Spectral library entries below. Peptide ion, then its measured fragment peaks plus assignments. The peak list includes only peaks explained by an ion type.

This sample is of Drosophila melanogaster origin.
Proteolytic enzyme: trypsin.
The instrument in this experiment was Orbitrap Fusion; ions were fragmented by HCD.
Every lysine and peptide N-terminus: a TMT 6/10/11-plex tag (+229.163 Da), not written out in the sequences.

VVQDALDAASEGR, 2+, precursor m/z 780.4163
158.092[7] <y1-NH3>|175.119[20] <y1>|215.114[4] <y2-NH3>|230.170[100] <whole tag>|232.140[16] <y2>|301.243[22] <a1>|329.238[28] <b1>|428.307[11] <b2>|
556.366[6] <b3>|590.289[36] <y6>|671.392[18] <b4>|705.317[5] <y7>|742.429[10] <b5>|889.438[17] <y9>|970.542[13] <b7>|1004.462[3] <y10>|
1005.466[4] <y10 iso1>|1041.579[5] <b8>|1132.518[4] <y11>|1133.525[5] <y11 iso1>|1231.589[9] <y12>
Assignment confidence: 99%

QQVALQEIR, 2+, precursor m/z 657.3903
175.119[43] <y1>|230.170[100] <whole tag>|288.202[71] <y2>|330.233[11] <a1>|358.228[36] <b1>|486.287[15] <b2>|557.360[9] <a3>|585.354[24] <b3>|
648.875[9] <precursor-NH3++>|729.426[26] <y6>|769.475[34] <b5>|828.494[8] <y7>|956.550[30] <y8>|1026.574[30] <b7>
Assignment confidence: 98%

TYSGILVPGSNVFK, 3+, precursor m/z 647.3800
155.082[9] <PG internal>|186.124[2] <NV-CO internal>|202.083[3] <SN internal>|214.119[2] <NV internal>|224.103[2] <PGS-H2O internal>|230.171[14] <whole tag>|242.114[8] <PGS internal>|259.104[1] <GSN internal>|
331.218[5] <b1>|356.157[15] <PGSN internal>|376.276[33] <y1>|455.226[11] <PGSNV internal>|466.287[1] <a2>|480.280[3] <y7-H2O++>|480.770[3] <y7-NH3++>|489.285[17] <y7++>|
494.282[5] <b2>|523.345[85] <y2>|581.315[6] <b3>|610.341[2] <a4>|620.327[2] <b4-H2O>|622.414[16] <y3>|638.336[51] <b4>|719.431[2] <y4-NH3>|
723.426[27] <a5>|736.458[10] <y4>|751.420[100] <b5>|823.490[8] <y5>|836.510[7] <a6>|864.505[80] <b6>|880.511[14] <y6>|935.579[4] <a7>|
959.555[2] <y7-H2O>|960.539[4] <y7-NH3>|963.574[23] <b7>|977.564[42] <y7>
Assignment confidence: 99%

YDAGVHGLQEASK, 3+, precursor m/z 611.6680
143.118[3] <GL-CO internal>|167.093[2] <HG-CO internal>|171.113[2] <GL internal>|195.088[13] <HG internal>|230.171[25] <whole tag>|258.109[3] <QE internal>|299.172[2] <GLQ internal>|308.172[3] <HGL internal>|
376.276[19] <y1>|387.222[4] <y5-H2O++>|393.234[4] <b1>|427.722[3] <b6-H2O++>|436.231[4] <HGLQ internal>|436.727[51] <b6++>|456.233[4] <b7-H2O++>|463.309[35] <y2>|
465.238[76] <b7++>|508.262[24] <b2>|521.781[12] <b8++>|534.346[45] <y3>|540.805[2] <y8-H2O++>|549.810[9] <y8++>|579.299[7] <b3>|585.810[11] <b9++>|
605.666[2] <precursor-H2O+++>|606.001[3] <precursor-NH3+++>|608.326[2] <a4>|636.321[62] <b4>|645.378[7] <y4-H2O>|650.332[6] <b10++>|663.389[42] <y4>|685.851[2] <b11++>|
707.395[38] <a5>|735.390[100] <b5>|773.438[5] <y5-H2O>|774.421[16] <y5-NH3>|791.449[30] <y5>|844.454[4] <a6>|872.449[7] <b6>|904.533[11] <y6>|
929.471[4] <b7>|944.529[3] <y7-NH3>|961.555[24] <y7>|1042.555[2] <b8>|1098.614[2] <y8>
Assignment confidence: 99%

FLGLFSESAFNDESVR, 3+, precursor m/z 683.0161
120.081[78] <F immonium>|158.093[4] <y1-NH3>|159.077[2] <SA internal>|175.119[19] <y1>|189.087[7] <SE-CO internal>|199.072[14] <SE-H2O internal>|207.113[3] <FS-CO internal>|217.083[11] <SE internal>|
217.097[12] <FS-H2O internal>|230.078[3] <ND internal>|230.171[10] <whole tag>|235.108[5] <FS internal>|257.161[3] <y2-NH3>|262.119[4] <FN internal>|274.188[5] <y2>|286.104[20] <SES-H2O internal>|
304.114[3] <SES internal>|344.193[3] <y3-NH3>|349.244[6] <a1>|359.121[2] <NDE internal>|361.220[17] <y3>|377.146[4] <FND internal>|377.239[17] <b1>|462.329[3] <a2>|
472.252[5] <y4-H2O>|490.264[32] <y4>|490.323[16] <b2>|547.346[74] <b3>|605.291[16] <y5>|632.435[22] <a4>|660.430[100] <b4>|702.307[7] <y6-NH3>|
719.334[30] <y6>|779.505[7] <a5>|807.500[30] <b5>|849.376[3] <y7-NH3>|866.404[34] <y7>|876.521[11] <b6-H2O>|894.532[9] <b6>|937.441[13] <y8>|
1023.575[3] <b7>|1024.473[16] <y9>|1092.597[3] <b8-H2O>|1093.600[3] <b8-H2O iso1>|1110.607[2] <b8>|1153.516[3] <y10>|1240.550[3] <y11>|1241.552[3] <y11 iso1>
Assignment confidence: 99%

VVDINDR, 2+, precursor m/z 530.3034
157.109[2] <y1-H2O>|158.093[10] <y1-NH3>|175.119[78] <y1>|201.124[3] <DI-CO internal>|228.134[2] <IN internal>|229.119[2] <DI internal>|230.077[3] <ND internal>|230.170[56] <whole tag>|
273.119[9] <y2-NH3>|290.146[5] <y2>|301.244[20] <a1>|329.239[31] <b1>|343.161[3] <DIN internal>|387.163[10] <y3-NH3>|400.312[3] <a2>|404.189[4] <y3>|
428.307[17] <b2>|500.247[4] <y4-NH3>|517.273[75] <y4>|521.299[3] <precursor-H2O++>|521.792[3] <precursor-NH3++>|543.334[100] <b3>|615.273[3] <y5-NH3>|628.424[3] <a4>|
632.301[8] <y5>|656.419[19] <b4>|731.369[22] <y6>|742.467[2] <a5>|770.462[10] <b5>|868.462[2] <b6-NH3>|885.489[24] <b6>
Assignment confidence: 99%